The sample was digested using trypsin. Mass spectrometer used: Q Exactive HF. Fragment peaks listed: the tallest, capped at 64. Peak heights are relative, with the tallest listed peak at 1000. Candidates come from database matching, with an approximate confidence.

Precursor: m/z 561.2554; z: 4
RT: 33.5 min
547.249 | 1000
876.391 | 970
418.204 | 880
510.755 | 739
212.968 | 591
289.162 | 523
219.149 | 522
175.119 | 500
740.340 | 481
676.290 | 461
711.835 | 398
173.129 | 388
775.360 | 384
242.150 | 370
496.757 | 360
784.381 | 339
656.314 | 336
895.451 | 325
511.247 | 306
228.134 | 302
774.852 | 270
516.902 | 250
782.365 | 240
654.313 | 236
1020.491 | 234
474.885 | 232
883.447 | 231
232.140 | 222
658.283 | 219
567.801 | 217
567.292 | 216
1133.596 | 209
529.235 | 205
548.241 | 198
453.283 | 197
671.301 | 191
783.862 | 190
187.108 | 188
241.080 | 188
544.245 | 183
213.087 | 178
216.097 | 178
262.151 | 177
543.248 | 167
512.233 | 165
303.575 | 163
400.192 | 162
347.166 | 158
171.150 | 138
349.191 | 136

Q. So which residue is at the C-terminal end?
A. Arginine, written R.

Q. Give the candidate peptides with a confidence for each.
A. LC[Propionamide]RPDQVHIC[Propionamide]DGSEEENR
Estimated confidence: confident, 99%
Alternatives: -

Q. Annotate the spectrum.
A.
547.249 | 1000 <y4>
876.391 | 970 <n/a>
418.204 | 880 <y3>
510.755 | 739 <b8^2>
212.968 | 591 <n/a>
289.162 | 523 <y2>
219.149 | 522 <n/a>
175.119 | 500 <y1>
740.340 | 481 <b12^2>
676.290 | 461 <y5>
711.835 | 398 <b11^2>
173.129 | 388 <n/a>
775.360 | 384 <b13-NH3^2>
242.150 | 370 <n/a>
496.757 | 360 <n/a>
784.381 | 339 <b6>
656.314 | 336 <b5>
895.451 | 325 <n/a>
511.247 | 306 <n/a>
228.134 | 302 <internal-QV>
774.852 | 270 <b13-H2O^2>
516.902 | 250 <n/a>
782.365 | 240 <n/a>
654.313 | 236 <b10^2>
1020.491 | 234 <b8>
474.885 | 232 <b11^3>
883.447 | 231 <b7>
232.140 | 222 <n/a>
658.283 | 219 <y5-H2O>
567.801 | 217 <n/a>
567.292 | 216 <b9^2>
1133.596 | 209 <b9>
529.235 | 205 <y4-H2O>
548.241 | 198 <n/a>
453.283 | 197 <n/a>
671.301 | 191 <n/a>
783.862 | 190 <b13^2>
187.108 | 188 <n/a>
241.080 | 188 <n/a>
544.245 | 183 <n/a>
213.087 | 178 <internal-PD>
216.097 | 178 <n/a>
262.151 | 177 <n/a>
543.248 | 167 <n/a>
512.233 | 165 <n/a>
303.575 | 163 <n/a>
400.192 | 162 <y3-H2O>
347.166 | 158 <n/a>
171.150 | 138 <n/a>
349.191 | 136 <n/a>

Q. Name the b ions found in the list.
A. b5, b6, b7, b8, b9, b10, b11, b12 and b13.

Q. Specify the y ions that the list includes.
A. y1, y2, y3, y4 and y5.